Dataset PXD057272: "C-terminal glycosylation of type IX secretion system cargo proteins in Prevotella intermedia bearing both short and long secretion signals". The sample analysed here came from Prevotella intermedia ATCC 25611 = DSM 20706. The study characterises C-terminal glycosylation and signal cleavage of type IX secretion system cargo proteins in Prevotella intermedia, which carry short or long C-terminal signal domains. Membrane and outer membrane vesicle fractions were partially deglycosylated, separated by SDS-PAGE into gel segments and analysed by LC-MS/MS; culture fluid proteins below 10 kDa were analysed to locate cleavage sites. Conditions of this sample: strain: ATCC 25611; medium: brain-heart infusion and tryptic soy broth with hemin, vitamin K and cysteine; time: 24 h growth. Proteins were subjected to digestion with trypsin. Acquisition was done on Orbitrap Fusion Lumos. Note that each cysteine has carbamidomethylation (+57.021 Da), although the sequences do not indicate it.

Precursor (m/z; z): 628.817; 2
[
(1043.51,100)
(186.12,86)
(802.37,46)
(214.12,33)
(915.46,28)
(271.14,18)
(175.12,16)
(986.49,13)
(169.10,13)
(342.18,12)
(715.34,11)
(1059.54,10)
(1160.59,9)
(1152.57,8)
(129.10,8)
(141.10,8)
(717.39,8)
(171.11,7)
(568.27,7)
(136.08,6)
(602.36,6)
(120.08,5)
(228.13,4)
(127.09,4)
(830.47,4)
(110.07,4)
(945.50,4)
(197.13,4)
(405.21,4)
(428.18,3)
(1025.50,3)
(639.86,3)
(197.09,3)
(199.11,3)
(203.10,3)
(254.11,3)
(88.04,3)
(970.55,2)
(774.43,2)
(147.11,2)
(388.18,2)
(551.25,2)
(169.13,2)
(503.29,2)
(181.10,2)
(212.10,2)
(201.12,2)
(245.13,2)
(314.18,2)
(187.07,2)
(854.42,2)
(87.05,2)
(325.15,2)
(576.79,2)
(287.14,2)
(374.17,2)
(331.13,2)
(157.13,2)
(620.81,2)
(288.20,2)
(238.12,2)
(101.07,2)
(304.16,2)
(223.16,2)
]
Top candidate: NVGAISFYTER
Probability: 0.99
Modified residues: none
Chemical formula: C56H85N15O18
Calculated mass: 1255.6197 Da
Explained intensity: 74%
Backbone bonds with an ion: 9 of 10
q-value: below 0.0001
Precursor neutral mass: 1255.619 Da
Order taken from the database: N1-V2
Fragment assignments:
* 87.05 = a1
* 120.08 = F immonium
* 136.08 = Y immonium
* 175.12 = y1
* 186.12 = a2
* 197.09 = b2-NH3
* 201.12 = internal-IS
* 214.12 = b2
* 228.13 = internal-VGA
* 254.11 = b3-NH3
* 271.14 = b3
* 287.14 = y2-NH3
* 304.16 = y2
* 314.18 = a4
* 325.15 = b4-NH3
* 342.18 = b4
* 388.18 = y3-NH3
* 405.21 = y3
* 551.25 = y4-NH3
* 568.27 = y4
* 715.34 = y5
* 802.37 = y6
* 915.46 = y7
* 986.49 = y8
* 1025.50 = y9-H2O
* 1043.51 = y9